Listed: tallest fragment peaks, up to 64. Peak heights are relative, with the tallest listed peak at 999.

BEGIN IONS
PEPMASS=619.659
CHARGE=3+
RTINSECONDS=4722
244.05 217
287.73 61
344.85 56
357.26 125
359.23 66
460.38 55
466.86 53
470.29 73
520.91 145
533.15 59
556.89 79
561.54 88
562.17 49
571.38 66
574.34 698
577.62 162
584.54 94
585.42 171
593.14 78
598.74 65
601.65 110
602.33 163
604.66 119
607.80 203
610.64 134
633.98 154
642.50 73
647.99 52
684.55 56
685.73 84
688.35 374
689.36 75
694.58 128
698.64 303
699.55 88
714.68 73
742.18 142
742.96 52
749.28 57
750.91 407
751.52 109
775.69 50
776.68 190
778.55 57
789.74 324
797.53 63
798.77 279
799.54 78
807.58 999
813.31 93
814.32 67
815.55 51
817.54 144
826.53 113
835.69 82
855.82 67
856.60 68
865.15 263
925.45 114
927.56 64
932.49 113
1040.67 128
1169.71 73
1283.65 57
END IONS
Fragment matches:
574.34	y6+
287.73	y6++
688.35	y7+ +N
344.85	y7++
817.54	y8+ +E
932.49	y9+ +D
466.86	y9++
694.58	y13++
750.91	y14++ +L
807.58	y15++ +I
865.15	y16++ +D
244.05	b2+ +(+57.02)-AD
357.26	b3+ +I
470.29	b4+ +L
826.53	b7+ +KLD
925.45	b8+ +V
1040.67	b9+ +D
520.91	b9++
1169.71	b10+ +E
585.42	b10++
1283.65	b11+ +N
642.50	b11++
689.36	y7+ iso1
First choice: (+57.02)-ADILKLDVDENPSTAAK - fair, 80% or AD(+57.02)ILKLDVDENPSTAAK - speculative, 5%
Same sequence; the site is what is uncertain.

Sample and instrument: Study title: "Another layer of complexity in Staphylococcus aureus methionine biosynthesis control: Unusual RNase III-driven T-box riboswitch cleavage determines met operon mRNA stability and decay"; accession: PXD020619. Source organism: Staphylococcus aureus subsp. aureus str. Newman. Sample details: strain: Newman; material: cells; medium: chemically defined medium without methionine; treatment: methionine addition after methionine deprivation; dose: 10 mM methionine; time: 240 min after methionine addition; method: Orbitrap Elite, label-free. enzyme=trypsin. The fragmentation method was CID. MS2 resolution: low (0.5 m/z tolerance).